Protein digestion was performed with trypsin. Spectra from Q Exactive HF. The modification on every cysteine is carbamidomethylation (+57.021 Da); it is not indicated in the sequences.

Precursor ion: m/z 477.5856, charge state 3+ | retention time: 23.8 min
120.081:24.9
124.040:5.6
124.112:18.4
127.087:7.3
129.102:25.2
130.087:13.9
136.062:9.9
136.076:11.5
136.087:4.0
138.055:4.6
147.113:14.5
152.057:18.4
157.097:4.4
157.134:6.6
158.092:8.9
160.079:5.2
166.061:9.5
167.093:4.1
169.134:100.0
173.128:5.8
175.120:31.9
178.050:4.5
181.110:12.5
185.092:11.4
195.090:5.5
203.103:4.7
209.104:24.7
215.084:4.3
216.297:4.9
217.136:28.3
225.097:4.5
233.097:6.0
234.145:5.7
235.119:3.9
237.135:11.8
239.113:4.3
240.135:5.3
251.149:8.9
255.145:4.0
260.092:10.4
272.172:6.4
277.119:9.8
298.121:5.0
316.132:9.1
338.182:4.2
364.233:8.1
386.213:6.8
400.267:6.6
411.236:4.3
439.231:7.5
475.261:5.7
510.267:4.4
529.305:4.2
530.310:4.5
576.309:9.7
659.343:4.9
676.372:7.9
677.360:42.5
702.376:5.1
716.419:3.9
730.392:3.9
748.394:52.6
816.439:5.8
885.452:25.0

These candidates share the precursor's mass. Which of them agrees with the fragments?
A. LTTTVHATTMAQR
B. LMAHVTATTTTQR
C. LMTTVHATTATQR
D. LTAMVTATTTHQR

It is C, LMTTVHATTATQR. A count of matched b and y ions gives 2 for A, 2 for B, 7 for C and 2 for D.

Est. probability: 0.99
Marked peaks: y7 748.394, y6 677.360, y1 175.120, a2 217.136, y8 885.452, y5 576.309, y1-NH3 158.092, internal TTVH 439.231, y3-H2O 386.213, y4 475.261, y12(2+) 659.343, internal TVH 338.182, y7-H2O 730.392